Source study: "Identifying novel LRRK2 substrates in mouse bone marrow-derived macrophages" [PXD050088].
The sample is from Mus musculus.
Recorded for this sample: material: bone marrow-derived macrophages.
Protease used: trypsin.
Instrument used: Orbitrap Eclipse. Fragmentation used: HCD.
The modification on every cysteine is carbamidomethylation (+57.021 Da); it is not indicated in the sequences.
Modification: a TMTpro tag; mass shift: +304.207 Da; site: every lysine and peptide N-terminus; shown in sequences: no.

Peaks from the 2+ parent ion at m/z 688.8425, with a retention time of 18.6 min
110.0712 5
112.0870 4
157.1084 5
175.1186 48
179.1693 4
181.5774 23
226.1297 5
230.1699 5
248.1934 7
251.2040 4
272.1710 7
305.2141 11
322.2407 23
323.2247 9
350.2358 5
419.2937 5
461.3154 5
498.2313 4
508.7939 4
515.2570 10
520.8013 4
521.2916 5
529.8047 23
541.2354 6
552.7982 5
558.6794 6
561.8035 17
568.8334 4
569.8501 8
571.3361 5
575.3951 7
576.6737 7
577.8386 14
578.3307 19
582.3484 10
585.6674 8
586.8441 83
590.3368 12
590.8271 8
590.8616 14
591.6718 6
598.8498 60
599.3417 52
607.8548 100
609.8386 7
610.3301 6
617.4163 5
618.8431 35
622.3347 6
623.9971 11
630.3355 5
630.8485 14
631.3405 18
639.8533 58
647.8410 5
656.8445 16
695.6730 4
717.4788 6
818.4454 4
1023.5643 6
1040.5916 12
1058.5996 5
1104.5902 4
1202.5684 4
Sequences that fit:
  RRM[+15.9949]S[+79.9663]VGDR [0.98]
Modifications: oxidation on M3 and phosphorylation on S4
Elemental formula: C45[13C]7H95N18[15N]2O19PS
Calculated monoisotopic mass: 1375.6716 Da
Share of listed intensity explained: 19%
Bond coverage: 3 of 7
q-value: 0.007
Precursor neutral mass: 1375.670 Da
Residues whose order the peaks leave open: M3-D7
Fragment ions: 175.1186 [y1]; 461.3154 [b1]; 617.4163 [b2]; 1202.5684 [b7]; 157.1084 [y1-H2O]; 515.2570 [y5-H3PO4]; 1104.5902 [b7-H3PO4]; 552.7982 [b7-H3PO4(2+)]; 639.8533 [parent-H3PO4(2+)]; 656.8445 [parent-CH4SO(2+)]; 112.0870 [Imm-R-NH3]; 305.2141 [tag ion]